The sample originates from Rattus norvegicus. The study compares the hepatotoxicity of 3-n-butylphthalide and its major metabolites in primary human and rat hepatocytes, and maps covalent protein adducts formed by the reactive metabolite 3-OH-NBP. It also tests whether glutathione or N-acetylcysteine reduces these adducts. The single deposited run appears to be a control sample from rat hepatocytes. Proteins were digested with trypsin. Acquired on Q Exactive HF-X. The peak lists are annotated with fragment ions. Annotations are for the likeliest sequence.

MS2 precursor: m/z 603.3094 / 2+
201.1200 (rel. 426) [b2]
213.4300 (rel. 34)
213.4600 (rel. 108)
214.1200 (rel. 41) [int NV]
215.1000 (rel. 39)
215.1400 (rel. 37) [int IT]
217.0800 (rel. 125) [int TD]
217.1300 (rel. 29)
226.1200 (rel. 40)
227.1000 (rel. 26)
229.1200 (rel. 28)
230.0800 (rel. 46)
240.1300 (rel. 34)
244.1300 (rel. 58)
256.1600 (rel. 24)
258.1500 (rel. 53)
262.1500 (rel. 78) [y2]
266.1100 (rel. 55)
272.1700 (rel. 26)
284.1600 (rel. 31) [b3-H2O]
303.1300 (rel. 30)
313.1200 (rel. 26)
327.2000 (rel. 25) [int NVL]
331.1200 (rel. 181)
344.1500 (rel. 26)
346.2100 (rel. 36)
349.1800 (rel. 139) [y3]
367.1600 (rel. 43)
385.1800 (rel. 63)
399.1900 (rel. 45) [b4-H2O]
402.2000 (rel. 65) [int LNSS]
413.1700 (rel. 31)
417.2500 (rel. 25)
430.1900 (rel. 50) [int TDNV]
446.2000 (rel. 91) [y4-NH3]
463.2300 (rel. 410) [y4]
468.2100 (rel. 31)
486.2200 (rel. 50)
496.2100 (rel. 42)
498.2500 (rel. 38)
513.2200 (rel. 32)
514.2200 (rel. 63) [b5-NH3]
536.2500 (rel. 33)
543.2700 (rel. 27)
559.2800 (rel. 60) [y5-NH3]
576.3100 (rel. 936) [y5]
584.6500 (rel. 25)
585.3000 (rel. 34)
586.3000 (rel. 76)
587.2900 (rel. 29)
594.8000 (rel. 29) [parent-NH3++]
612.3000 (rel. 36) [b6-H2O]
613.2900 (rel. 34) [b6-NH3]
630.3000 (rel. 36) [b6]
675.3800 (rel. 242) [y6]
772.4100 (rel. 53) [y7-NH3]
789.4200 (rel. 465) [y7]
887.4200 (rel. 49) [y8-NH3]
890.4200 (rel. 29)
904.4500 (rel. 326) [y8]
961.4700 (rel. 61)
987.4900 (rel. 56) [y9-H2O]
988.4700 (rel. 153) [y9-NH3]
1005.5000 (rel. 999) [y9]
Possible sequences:
1. SITDNVLNSSR (99%)
Intensity explained: 76% | Bonds covered: 8 of 10 | Specificity: one end was not made by the enzyme | Residues the ladder does not order: S1-I2, S10-R11